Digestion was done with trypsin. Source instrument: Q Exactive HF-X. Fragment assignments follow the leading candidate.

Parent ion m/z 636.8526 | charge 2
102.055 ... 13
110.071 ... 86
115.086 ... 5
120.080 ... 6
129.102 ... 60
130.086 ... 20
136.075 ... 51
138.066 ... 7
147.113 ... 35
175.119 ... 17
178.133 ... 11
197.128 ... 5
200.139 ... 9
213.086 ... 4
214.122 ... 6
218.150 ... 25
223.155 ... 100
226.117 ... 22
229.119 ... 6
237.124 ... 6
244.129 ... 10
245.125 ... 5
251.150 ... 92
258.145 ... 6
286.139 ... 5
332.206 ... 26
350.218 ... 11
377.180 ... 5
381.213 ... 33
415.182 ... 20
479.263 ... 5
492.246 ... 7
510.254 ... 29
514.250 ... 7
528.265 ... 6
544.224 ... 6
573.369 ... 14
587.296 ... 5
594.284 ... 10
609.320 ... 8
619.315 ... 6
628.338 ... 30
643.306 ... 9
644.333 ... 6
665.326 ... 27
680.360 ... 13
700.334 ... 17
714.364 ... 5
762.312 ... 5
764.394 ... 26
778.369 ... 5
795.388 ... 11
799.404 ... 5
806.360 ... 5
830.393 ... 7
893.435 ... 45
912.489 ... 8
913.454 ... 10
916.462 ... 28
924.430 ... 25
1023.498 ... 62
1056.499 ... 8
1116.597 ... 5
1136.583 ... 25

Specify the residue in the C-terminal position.
Lysine, K.

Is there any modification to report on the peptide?
No, nothing to report.

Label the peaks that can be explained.
147.113 y1
218.150 y2
381.213 y3
251.150 b2
350.218 b3
479.263 b4
594.284 b5
665.326 b6
764.394 b7
129.102 y1-H2O
130.086 y1-NH3
200.139 y2-H2O
332.206 b3-H2O
223.155 a2
628.338 precursor-NH3 2+
229.119 int VE
286.139 int DAV
415.182 int VEDA
102.055 immonium E
110.071 immonium H
136.075 immonium Y

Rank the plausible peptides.
- HLVEDAVKYAK (confidence 99%)

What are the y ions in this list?
y1, y2 and y3.

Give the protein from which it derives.
Transaldolase (DPMN_053772, A0A9D4HP54, Dreissena polymorpha), residues 59 to 69.

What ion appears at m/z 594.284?
You are looking at b5 at m/z 594.284, which corresponds to the first 5 residues (HLVED), charge 1+.

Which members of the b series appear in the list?
b2, b3, b4, b5, b6 and b7.